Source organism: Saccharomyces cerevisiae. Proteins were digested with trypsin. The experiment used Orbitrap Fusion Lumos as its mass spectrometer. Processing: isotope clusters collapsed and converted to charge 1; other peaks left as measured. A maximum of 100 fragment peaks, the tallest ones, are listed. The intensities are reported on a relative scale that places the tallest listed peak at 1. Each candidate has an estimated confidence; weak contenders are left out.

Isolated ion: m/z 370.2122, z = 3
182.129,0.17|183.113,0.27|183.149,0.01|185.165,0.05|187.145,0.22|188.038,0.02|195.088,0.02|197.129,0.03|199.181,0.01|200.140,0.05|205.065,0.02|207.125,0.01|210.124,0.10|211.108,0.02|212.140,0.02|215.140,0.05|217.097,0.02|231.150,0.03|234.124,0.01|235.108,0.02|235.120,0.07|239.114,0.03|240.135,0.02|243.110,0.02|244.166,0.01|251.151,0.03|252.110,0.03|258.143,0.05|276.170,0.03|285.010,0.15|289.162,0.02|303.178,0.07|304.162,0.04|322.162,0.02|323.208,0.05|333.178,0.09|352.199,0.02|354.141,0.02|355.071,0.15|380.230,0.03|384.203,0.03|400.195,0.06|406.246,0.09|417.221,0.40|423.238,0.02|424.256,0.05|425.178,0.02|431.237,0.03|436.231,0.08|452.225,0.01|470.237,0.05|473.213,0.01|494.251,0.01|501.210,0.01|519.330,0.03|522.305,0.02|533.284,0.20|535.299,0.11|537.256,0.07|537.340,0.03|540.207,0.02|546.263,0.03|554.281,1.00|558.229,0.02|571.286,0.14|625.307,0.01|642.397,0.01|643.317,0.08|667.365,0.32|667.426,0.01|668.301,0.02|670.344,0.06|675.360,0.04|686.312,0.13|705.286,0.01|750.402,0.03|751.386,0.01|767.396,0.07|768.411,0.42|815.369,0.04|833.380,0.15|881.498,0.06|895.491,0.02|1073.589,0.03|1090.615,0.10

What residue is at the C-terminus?
Arginine, R.

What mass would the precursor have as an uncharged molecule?
By the relation M = (m/z − 1.00728) × 3, M is 1107.615 Da.

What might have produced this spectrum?
QVITLHNQR (99%)

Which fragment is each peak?
303.178: y2 | 417.221: y3 | 554.281: y4 | 667.365: y5 | 768.411: y6 | 881.498: y7 | 400.195: y3-NH3 | 537.256: y4-NH3 | 750.402: y6-H2O | 751.386: y6-NH3 | 210.124: b2-H2O | 211.108: b2-NH3 | 323.208: b3-H2O | 424.256: b4-H2O | 537.340: b5-H2O | 200.140: a2 | 187.145: internal-IT-CO | 197.129: internal-IT-H2O | 215.140: internal-IT | 243.110: internal-NQ | 251.151: internal-LH | 252.110: internal-HN | 352.199: internal-TLH

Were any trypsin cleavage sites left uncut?
None.